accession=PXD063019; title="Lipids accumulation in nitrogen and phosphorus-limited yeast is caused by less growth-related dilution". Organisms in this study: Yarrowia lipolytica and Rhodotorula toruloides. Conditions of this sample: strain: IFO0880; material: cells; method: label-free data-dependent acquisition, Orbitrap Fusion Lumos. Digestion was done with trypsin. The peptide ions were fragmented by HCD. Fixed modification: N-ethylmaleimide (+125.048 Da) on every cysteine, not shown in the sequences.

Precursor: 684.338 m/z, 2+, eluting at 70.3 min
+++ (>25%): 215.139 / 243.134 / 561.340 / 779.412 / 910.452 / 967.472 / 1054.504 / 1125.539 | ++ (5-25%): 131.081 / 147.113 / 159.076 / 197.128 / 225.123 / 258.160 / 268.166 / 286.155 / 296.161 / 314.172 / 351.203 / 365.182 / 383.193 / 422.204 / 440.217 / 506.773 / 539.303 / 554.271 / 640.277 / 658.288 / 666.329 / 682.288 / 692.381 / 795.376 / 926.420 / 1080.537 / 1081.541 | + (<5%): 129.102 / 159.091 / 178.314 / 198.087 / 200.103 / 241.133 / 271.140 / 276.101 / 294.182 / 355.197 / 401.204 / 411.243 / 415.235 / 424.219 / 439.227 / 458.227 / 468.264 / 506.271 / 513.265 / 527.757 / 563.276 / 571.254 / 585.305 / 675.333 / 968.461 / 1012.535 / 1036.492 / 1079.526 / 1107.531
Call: ELASGMSMPIGFK
Conf.: very strong, 99%
Other candidates: none
Modifications: none | Formula: C60H98N14O18S2 | Calculated mass: 1366.6625 Da | Share of listed intensity explained: 80% | Bonds covered: 10 of 12 | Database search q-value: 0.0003
Assignments:
1054.504 → y10
1125.539 → y11
967.472 → y9
779.412 → y7
215.139 → a2
561.340 → y5
243.134 → b2
910.452 → y8
351.203 → y3
692.381 → y6
296.161 → b3-H2O
440.217 → b5-H2O
268.166 → int(PIG)
225.123 → b2-H2O
314.172 → b3
383.193 → b4-H2O
554.271 → y11-H2O 2+
147.113 → y1
131.081 → int(AS-CO)
159.076 → int(AS)
658.288 → b7-H2O
571.254 → b6-H2O
1036.492 → y10-H2O
527.757 → y10 2+
563.276 → y11 2+
1107.531 → y11-H2O
294.182 → y2
675.333 → prec-H2O 2+
276.101 → int(SGM)
415.235 → int(PIGF)
458.227 → b5
401.204 → b4
129.102 → y1-H2O